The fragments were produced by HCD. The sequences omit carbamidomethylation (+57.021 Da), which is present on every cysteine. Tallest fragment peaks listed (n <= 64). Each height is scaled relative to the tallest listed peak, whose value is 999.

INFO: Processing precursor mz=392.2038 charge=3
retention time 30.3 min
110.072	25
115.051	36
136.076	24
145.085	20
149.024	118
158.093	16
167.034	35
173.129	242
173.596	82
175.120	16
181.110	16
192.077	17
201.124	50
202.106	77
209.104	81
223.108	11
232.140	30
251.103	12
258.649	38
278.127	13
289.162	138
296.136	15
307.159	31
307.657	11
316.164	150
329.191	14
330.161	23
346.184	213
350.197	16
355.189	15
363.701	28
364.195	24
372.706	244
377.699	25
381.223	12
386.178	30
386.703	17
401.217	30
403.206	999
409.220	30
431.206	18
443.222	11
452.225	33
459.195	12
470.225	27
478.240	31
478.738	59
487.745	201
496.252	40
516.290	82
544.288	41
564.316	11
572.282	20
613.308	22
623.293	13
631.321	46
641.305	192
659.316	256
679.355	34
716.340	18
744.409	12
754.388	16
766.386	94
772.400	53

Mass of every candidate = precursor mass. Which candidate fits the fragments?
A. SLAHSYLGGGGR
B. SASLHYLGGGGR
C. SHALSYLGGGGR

Best fit: A

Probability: 0.99
Fragment annotation: H immonium 110.072 | internal-GG 115.051 | Y immonium 136.076 | y3(2+) 145.085 | y1-NH3 158.093 | a2 173.129 | y4(2+) 173.596 | y1 175.120 | internal-AH-CO 181.110 | b2 201.124 | y5(2+) 202.106 | internal-AH 209.104 | internal-SY-CO 223.108 | y2 232.140 | internal-SY 251.103 | y6(2+) 258.649 | internal-AHS-H2O 278.127 | y3 289.162 | internal-AHS 296.136 | b6(2+) 330.161 | y4 346.184 | b7-H2O(2+) 377.699 | a4 381.223 | y5-NH3 386.178 | b7(2+) 386.703 | y5 403.206 | b4 409.220 | y9-H2O(2+) 443.222 | y9(2+) 452.225 | b5-H2O 478.240 | y10-H2O(2+) 478.738 | y10(2+) 487.745 | b5 496.252 | y6 516.290 | y11(2+) 544.288 | a6 631.321 | b6-H2O 641.305 | b6 659.316 | y7 679.355 | a7 744.409 | b7-H2O 754.388 | y8 766.386 | b7 772.400